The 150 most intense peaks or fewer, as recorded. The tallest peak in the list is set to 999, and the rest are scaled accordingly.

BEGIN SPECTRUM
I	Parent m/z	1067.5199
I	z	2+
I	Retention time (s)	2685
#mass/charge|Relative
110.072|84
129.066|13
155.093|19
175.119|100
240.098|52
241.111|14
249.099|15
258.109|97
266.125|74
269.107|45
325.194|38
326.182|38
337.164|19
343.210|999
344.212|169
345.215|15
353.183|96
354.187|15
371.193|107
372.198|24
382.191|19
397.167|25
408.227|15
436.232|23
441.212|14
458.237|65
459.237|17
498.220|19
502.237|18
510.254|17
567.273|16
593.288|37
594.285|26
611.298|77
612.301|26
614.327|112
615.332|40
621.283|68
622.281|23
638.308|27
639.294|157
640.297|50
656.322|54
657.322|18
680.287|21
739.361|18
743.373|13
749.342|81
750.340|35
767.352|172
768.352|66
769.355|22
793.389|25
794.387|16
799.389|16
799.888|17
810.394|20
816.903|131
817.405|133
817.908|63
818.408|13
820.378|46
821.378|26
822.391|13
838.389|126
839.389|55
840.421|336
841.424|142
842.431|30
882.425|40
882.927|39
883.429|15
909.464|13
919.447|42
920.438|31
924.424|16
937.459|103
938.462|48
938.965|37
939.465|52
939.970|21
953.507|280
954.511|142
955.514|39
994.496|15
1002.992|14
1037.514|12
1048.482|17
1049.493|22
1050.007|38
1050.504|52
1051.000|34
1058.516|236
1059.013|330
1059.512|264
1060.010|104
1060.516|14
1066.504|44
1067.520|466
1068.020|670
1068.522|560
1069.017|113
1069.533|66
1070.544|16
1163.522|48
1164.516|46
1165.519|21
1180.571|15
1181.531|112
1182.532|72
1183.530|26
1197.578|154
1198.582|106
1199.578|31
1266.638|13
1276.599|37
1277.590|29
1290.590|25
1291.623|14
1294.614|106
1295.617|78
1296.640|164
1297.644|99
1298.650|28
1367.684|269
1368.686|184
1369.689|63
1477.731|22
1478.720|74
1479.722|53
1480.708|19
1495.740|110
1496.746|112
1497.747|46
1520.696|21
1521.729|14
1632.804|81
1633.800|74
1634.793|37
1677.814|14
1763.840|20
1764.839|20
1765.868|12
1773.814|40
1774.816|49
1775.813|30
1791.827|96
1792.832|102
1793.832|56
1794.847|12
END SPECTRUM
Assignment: EQLMHQAVEDLPEGVDPAR (0.99)
Modifications: none
Formula: C90H144N26O32S
Monoisotopic mass: 2133.0161 Da
Intensity explained: 92%
Cleavages seen: 15 of 18
Protein match: Villin-like protein (VILL, O15195)
Residues: 799-817
Organism: Homo sapiens
Observed mass: 2133.025 Da
Assignments:
| m/z | ion |
|---|---|
| 175.119 | y1 |
| 343.210 | y3 |
| 458.237 | y4 |
| 614.327 | y6 |
| 743.373 | y7 |
| 840.421 | y8 |
| 953.507 | y9 |
| 1197.578 | y11 |
| 1296.640 | y12 |
| 1367.684 | y13 |
| 1495.740 | y14 |
| 1632.804 | y15 |
| 816.903 | y15++ |
| 1763.840 | y16 |
| 882.425 | y16++ |
| 1002.992 | y18++ |
| 258.109 | b2 |
| 371.193 | b3 |
| 502.237 | b4 |
| 639.294 | b5 |
| 767.352 | b6 |
| 838.389 | b7 |
| 937.459 | b8 |
| 1181.531 | b10 |
| 1294.614 | b11 |
| 1520.696 | b13 |
| 1791.827 | b16 |
| 326.182 | y3-NH3 |
| 441.212 | y4-NH3 |
| 1477.731 | y14-H2O |
| 1478.720 | y14-NH3 |
| 240.098 | b2-H2O |
| 353.183 | b3-H2O |
| 621.283 | b5-H2O |
| 749.342 | b6-H2O |
| 820.378 | b7-H2O |
| 919.447 | b8-H2O |
| 920.438 | b8-NH3 |
| 1048.482 | b9-H2O |
| 1163.522 | b10-H2O |
| 1276.599 | b11-H2O |
| 1773.814 | b16-H2O |
| 611.298 | a5 |
| 739.361 | a6 |
| 810.394 | a7 |
| 909.464 | a8 |
| 1058.516 | prec-H2O++ |
| 1067.520 | prec++ |
| 241.111 | MH-CO internal |
| 266.125 | HQ internal |
| 269.107 | MH internal |
| 337.164 | HQA internal |
| 382.191 | LMH internal |
| 397.167 | MHQ internal |
| 436.232 | HQAV internal |
| 498.220 | PEGVD internal |
| 510.254 | QLMH internal |
| 110.072 | imm H |
| 344.212 | y3 isotope |
| 345.215 | y3 2nd isotope |
| 354.187 | b3-H2O isotope |
| 372.198 | b3 isotope |
| 459.237 | y4 isotope |
| 612.301 | a5 isotope |
| 615.332 | y6 isotope |
| 622.281 | b5-H2O isotope |
| 640.297 | b5 isotope |
| 750.340 | b6-H2O isotope |
| 768.352 | b6 isotope |
| 769.355 | b6 2nd isotope |
| 817.405 | y15++ isotope |
| 817.908 | y15++ 2nd isotope |
| 818.408 | y15++ 3rd isotope |
| 821.378 | b7-H2O isotope |
| 839.389 | b7 isotope |
| 841.424 | y8 isotope |
| 842.431 | y8 2nd isotope |
| 882.927 | y16++ isotope |
| 883.429 | y16++ 2nd isotope |
| 938.462 | b8 isotope |
| 939.465 | b8 2nd isotope |
| 954.511 | y9 isotope |
| 955.514 | y9 2nd isotope |
| 1049.493 | b9-H2O isotope |
| 1059.013 | prec-H2O++ isotope |
| 1059.512 | prec-H2O++ 2nd isotope |
| 1060.010 | prec-H2O++ 3rd isotope |
| 1068.020 | prec++ isotope |
| 1068.522 | prec++ 2nd isotope |
| 1069.017 | prec++ 3rd isotope |
| 1164.516 | b10-H2O isotope |
| 1165.519 | b10-H2O 2nd isotope |
| 1182.532 | b10 isotope |
| 1183.530 | b10 2nd isotope |
| 1198.582 | y11 isotope |
| 1199.578 | y11 2nd isotope |
| 1295.617 | b11 isotope |
| 1297.644 | y12 isotope |
| 1298.650 | y12 2nd isotope |
| 1368.686 | y13 isotope |
| 1369.689 | y13 2nd isotope |
| 1479.722 | y14-NH3 isotope |
| 1496.746 | y14 isotope |
| 1497.747 | y14 2nd isotope |
| 1633.800 | y15 isotope |
| 1634.793 | y15 2nd isotope |
| 1764.839 | y16 isotope |
| 1774.816 | b16-H2O isotope |
| 1775.813 | b16-H2O 2nd isotope |
| 1792.832 | b16 isotope |
| 1793.832 | b16 2nd isotope |
| 1794.847 | b16 3rd isotope |

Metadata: Sample species: Homo sapiens. Proteins were proteolysed with trypsin. Ions fragmented via HCD.